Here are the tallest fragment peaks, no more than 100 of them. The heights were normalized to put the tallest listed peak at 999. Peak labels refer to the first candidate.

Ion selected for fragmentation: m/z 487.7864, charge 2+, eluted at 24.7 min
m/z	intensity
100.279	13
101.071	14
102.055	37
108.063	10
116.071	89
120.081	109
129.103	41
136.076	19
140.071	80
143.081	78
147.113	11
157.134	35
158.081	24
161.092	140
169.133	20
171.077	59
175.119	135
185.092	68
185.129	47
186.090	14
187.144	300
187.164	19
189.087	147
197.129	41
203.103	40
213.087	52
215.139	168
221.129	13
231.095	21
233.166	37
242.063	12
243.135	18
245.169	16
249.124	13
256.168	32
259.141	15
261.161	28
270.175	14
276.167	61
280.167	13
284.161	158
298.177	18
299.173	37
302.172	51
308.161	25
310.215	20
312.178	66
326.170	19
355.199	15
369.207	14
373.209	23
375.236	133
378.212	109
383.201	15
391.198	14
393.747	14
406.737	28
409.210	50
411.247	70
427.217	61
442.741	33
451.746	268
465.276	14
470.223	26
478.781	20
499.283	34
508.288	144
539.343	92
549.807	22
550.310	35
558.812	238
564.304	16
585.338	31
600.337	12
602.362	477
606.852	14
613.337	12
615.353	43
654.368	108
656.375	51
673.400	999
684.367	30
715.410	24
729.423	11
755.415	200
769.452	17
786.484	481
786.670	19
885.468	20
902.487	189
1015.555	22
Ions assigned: y1 (175.12), y2 (276.17), y3 (375.24), y5 (602.36), y6 (673.40), y7 (786.48), y7++ (393.75), b2 (189.09), b3 (302.17), b4 (373.21), b6 (600.34), y2-NH3 (259.14), y5-NH3 (585.34), y6-NH3 (656.38), y7-NH3 (769.45), b2-H2O (171.08), b3-H2O (284.16), b4-H2O (355.20), b5-NH3 (470.22), a2 (161.09), p-H2O++ (478.78), IA-CO internal (157.13), IA internal (185.13), TI-CO internal (187.14), TI-H2O internal (197.13), TI internal (215.14), IAN internal (299.17)
Assignment: STIANLVTR
P(correct): 99%
Close rivals: n/a
Mass error: +2.7 ppm | Cleavages seen: 6 of 8 | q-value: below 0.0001 | Protein: Xenobiotic-transporting ATPase (Celly_2560, F0RIN3) | Species: Cellulophaga lytica
Further peaks fit a co-eluting peptide: ETITLFTDKVHR, 3+, precursor 487.27. Ions: y2 (312.18), y3 (411.25), y4 (539.34), y5 (654.37), y6 (755.42), y7 (902.49)

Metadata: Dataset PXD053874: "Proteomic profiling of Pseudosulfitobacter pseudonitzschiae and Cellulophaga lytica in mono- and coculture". Species in the dataset: Cellulophaga lytica and Pseudosulfitobacter pseudonitzschiae. The sample: material: cells from agar colonies; medium: RMAR agar (1.2% agar). The peptides come from proteins digested with trypsin. These are HCD spectra acquired on Orbitrap Exploris 480.